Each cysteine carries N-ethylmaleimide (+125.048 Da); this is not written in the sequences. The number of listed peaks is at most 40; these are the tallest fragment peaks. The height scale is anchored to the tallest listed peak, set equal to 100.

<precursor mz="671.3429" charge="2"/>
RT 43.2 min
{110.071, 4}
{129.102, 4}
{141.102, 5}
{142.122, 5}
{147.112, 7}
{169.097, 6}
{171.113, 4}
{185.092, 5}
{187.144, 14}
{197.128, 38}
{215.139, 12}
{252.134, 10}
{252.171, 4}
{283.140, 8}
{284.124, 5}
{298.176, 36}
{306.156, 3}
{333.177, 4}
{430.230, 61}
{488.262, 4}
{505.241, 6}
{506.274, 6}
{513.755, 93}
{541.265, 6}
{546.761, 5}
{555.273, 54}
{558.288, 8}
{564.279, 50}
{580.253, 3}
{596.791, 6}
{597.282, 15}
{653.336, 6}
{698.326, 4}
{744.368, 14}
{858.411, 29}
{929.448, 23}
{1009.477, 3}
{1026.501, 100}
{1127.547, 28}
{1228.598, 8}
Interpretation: ITTPANWQPGEK
Confidence: 99%
Also possible: nothing close
PTMs: none; Elemental formula: C60H92N16O19; Theoretical neutral mass: 1340.6725 Da; Intensity explained: 90%; Bonds covered: 10 of 11; Observed mass: 1340.671 Da; Residues the ladder does not order: G10-E11
Assigned peaks:
1026.50 y9+
513.76 y9++
430.23 y4+
555.27 y10-H2O++
564.28 y10++
197.13 b2-H2O+
298.18 b3-H2O+
858.41 y7+
1127.55 y10+
929.45 y8+
597.28 int(PANWQ)
187.14 a2+
744.37 y6+
215.14 b2+
558.29 y5+
283.14 int(PAN)
1228.60 y11+
147.11 y1+
505.24 y9-NH3++
541.27 y5-NH3+
169.10 int(PA)
141.10 int(PA-CO)
284.12 int(PGE)
333.18 y3+
129.10 y1-H2O+
1009.48 y9-NH3+

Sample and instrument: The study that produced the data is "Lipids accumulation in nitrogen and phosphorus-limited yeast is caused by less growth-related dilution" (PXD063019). Species in the dataset: Yarrowia lipolytica and Rhodotorula toruloides. Protein digestion was performed with trypsin. The method of fragmentation was HCD.